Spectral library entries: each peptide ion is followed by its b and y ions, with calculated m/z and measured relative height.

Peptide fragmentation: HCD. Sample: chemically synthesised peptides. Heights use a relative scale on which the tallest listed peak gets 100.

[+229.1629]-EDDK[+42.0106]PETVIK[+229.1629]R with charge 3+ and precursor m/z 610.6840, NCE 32
Mz:175.119 int:28 id:y1
Mz:266.692 int:2 id:y2 2+
Mz:323.234 int:3 id:y3 2+
Mz:359.213 int:10 id:b1
Mz:372.768 int:5 id:y4 2+
Mz:380.190 int:2 id:b4 2+
Mz:423.292 int:43 id:y5 2+
Mz:474.240 int:23 id:b2
Mz:487.813 int:2 id:y6 2+
Mz:532.377 int:2 id:y2
Mz:536.340 int:19 id:y7 2+
Mz:543.761 int:2 id:b7 2+
Mz:589.267 int:74 id:b3
Mz:621.393 int:100 id:y8 2+
Mz:645.461 int:4 id:y3
Mz:678.906 int:19 id:y9 2+
Mz:736.420 int:7 id:y10 2+
Mz:744.529 int:2 id:y4
Mz:759.372 int:36 id:b4
Mz:845.577 int:3 id:y5
Mz:985.468 int:10 id:b6
Mz:1071.672 int:9 id:y7
Mz:1185.584 int:2 id:b8

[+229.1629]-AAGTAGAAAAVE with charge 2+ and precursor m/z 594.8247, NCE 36
Mz:148.060 int:33 id:y1
Mz:247.129 int:47 id:y2
Mz:301.207 int:3 id:b1
Mz:372.244 int:10 id:b2
Mz:429.266 int:3 id:b3
Mz:530.314 int:27 id:b4
Mz:601.351 int:20 id:b5
Mz:658.372 int:100 id:b6
Mz:729.409 int:97 id:b7
Mz:800.446 int:60 id:b8
Mz:871.484 int:43 id:b9
Mz:942.521 int:37 id:b10

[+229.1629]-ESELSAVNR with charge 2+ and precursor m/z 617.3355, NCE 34
Mz:175.119 int:100 id:y1
Mz:289.162 int:11 id:y2
Mz:359.213 int:57 id:b1
Mz:446.245 int:14 id:b2
Mz:459.267 int:9 id:y4
Mz:546.299 int:16 id:y5
Mz:575.287 int:50 id:b3
Mz:659.383 int:37 id:y6
Mz:688.371 int:27 id:b4
Mz:775.404 int:28 id:b5
Mz:788.426 int:7 id:y7
Mz:846.441 int:51 id:b6
Mz:875.458 int:31 id:y8
Mz:945.509 int:26 id:b7
Mz:1059.552 int:17 id:b8

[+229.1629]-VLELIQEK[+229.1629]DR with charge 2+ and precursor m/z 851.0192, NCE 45
Mz:175.119 int:71 id:y1
Mz:290.146 int:6 id:y2
Mz:329.239 int:100 id:b1
Mz:442.323 int:48 id:b2
Mz:571.365 int:97 id:b3
Mz:630.361 int:10 id:y8 2+
Mz:647.404 int:18 id:y3
Mz:684.449 int:50 id:b4
Mz:776.446 int:5 id:y4
Mz:797.533 int:17 id:b5
Mz:904.505 int:6 id:y5
Mz:925.592 int:10 id:b6
Mz:1017.589 int:12 id:y6
Mz:1054.635 int:4 id:b7
Mz:1130.673 int:13 id:y7
Mz:1259.716 int:9 id:y8
Mz:1372.800 int:19 id:y9
Mz:1526.919 int:6 id:b9

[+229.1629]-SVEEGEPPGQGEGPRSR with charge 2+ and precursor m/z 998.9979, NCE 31
Mz:175.119 int:8 id:y1
Mz:262.151 int:5 id:y2
Mz:317.202 int:5 id:b1
Mz:545.313 int:16 id:b3
Mz:569.292 int:8 id:y11 2+
Mz:572.326 int:23 id:y5
Mz:662.324 int:9 id:y13 2+
Mz:674.356 int:24 id:b4
Mz:726.845 int:13 id:y14 2+
Mz:731.377 int:6 id:b5
Mz:758.390 int:4 id:y7
Mz:860.420 int:100 id:b6
Mz:911.942 int:9 id:b16 2+
Mz:1137.576 int:76 id:y11
Mz:1323.640 int:13 id:y13
Mz:1425.670 int:15 id:b12

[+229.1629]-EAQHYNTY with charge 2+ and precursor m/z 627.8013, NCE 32
Mz:182.081 int:4 id:y1
Mz:283.129 int:10 id:y2
Mz:348.187 int:81 id:b4 2+
Mz:359.213 int:5 id:b1
Mz:397.172 int:4 id:y3
Mz:429.719 int:27 id:b5 2+
Mz:486.740 int:69 id:b6 2+
Mz:537.264 int:14 id:b7 2+
Mz:558.308 int:100 id:b3
Mz:695.367 int:81 id:b4
Mz:697.294 int:2 id:y5
Mz:858.431 int:20 id:b5
Mz:972.474 int:5 id:b6

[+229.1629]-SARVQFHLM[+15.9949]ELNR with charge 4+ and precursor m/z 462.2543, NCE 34
Mz:175.119 int:8 id:y1
Mz:272.674 int:3 id:b3 2+
Mz:289.162 int:6 id:y2
Mz:317.202 int:1 id:b1
Mz:339.666 int:1 id:y5 2+
Mz:352.536 int:10 id:b7 3+
Mz:386.237 int:9 id:b5 2+
Mz:388.239 int:2 id:b2
Mz:390.231 int:4 id:b8 3+
Mz:396.208 int:2 id:y6 2+
Mz:402.246 int:14 id:y3
Mz:439.243 int:6 id:b9 3+
Mz:459.772 int:26 id:b6 2+
Mz:464.737 int:1 id:y7 2+
Mz:482.257 int:3 id:b10 3+
Mz:528.301 int:100 id:b7 2+
Mz:531.289 int:25 id:y4
Mz:584.843 int:8 id:b8 2+
Mz:658.361 int:1 id:b9 2+
Mz:678.324 int:8 id:y5
Mz:791.408 int:1 id:y6
Mz:918.536 int:3 id:b6

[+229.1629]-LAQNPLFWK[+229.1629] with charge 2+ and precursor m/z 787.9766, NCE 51
Mz:343.254 int:100 id:b1
Mz:376.276 int:30 id:y1
Mz:414.291 int:67 id:b2
Mz:542.350 int:42 id:b3
Mz:562.355 int:17 id:y2
Mz:656.393 int:35 id:b4
Mz:709.423 int:7 id:y3
Mz:753.446 int:5 id:b5
Mz:822.508 int:1 id:y4
Mz:866.530 int:1 id:b6
Mz:919.560 int:1 id:y5